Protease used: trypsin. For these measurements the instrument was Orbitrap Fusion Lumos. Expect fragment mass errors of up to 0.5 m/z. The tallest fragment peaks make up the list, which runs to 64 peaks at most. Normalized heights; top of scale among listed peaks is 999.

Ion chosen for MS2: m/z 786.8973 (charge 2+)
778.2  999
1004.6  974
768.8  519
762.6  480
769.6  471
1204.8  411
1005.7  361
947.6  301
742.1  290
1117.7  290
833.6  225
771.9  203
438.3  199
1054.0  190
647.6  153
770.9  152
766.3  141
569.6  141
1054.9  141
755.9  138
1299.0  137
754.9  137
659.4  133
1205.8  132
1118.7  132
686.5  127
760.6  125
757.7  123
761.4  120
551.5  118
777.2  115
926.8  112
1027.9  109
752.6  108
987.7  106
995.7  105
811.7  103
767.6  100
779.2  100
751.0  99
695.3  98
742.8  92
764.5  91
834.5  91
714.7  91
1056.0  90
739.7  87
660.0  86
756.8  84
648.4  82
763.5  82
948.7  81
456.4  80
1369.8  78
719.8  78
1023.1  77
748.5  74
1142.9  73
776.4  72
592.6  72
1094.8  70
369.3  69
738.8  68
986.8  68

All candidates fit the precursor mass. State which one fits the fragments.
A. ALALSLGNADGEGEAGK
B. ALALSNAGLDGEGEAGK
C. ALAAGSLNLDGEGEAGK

ALALSLGNADGEGEAGK, labeled A. Per candidate, the matched b and y ions number 17 for A, 14 for B and 11 for C.

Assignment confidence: 0.99
Ion assignments: 369.3 b4 | 456.4 b5 | 569.6 b6 | 647.6 y7 | 648.4 y7 M+1 | 695.3 y15++ | 762.6 y8 | 763.5 y8 M+1 | 778.2 precursor-H2O++ | 811.7 b9 | 833.6 y9 | 834.5 y9 M+1 | 926.8 b10 | 947.6 y10 | 948.7 y10 M+1 | 1004.6 y11 | 1005.7 y11 M+1 | 1094.8 b12-H2O | 1117.7 y12 | 1118.7 y12 M+1 | 1204.8 y13 | 1205.8 y13 M+1 | 1369.8 b15